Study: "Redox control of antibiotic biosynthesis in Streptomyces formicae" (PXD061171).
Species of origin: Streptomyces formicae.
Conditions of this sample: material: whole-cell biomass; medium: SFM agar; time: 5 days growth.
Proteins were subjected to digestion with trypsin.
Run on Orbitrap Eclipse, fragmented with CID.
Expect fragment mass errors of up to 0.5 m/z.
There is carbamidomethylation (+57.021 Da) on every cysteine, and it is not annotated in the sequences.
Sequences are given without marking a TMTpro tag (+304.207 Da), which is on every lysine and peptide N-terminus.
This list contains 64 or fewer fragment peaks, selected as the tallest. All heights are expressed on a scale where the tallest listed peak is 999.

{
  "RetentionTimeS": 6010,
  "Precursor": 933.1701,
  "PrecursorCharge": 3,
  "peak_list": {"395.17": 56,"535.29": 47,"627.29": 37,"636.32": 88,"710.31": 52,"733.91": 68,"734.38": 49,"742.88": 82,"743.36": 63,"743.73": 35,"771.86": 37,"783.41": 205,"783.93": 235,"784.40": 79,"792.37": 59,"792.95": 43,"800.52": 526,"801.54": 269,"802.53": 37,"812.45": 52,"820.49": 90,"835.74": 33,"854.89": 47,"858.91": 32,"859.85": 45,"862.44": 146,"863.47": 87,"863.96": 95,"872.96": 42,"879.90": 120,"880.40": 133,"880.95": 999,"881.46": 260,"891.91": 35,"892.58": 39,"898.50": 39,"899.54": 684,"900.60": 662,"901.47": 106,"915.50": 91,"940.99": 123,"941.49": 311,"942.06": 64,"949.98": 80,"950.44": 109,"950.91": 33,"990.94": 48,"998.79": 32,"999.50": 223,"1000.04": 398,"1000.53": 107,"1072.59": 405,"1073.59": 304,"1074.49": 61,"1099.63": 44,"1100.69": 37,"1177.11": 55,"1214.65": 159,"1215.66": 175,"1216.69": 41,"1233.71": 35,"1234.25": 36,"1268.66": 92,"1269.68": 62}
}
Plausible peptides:
- TETPEPLPVDTVDTVVPWALSAR (highly likely)
Modifications: only the fixed ones; Bonds covered: 10 of 22; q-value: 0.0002; Observed mass: 2796.488 Da
Peak labels: b2 at 535.29, b3 at 636.32, b11-H2O^2+ at 733.91, b11^2+ at 742.88, y7-NH3 or b12-H2O^2+ at 783.41, y7 at 800.52, y7 isotope at 801.54, b5 at 862.44, y16^2+ at 863.96, y8-H2O at 881.46, y8 at 899.54, b15-H2O^2+ at 940.99, b15^2+ at 950.44, b16^2+ at 999.50, b7 at 1072.59, b7 isotope at 1073.59, y10 at 1099.63, y10 isotope at 1100.69, y11 at 1214.65, b9 at 1268.66, b9 isotope at 1269.68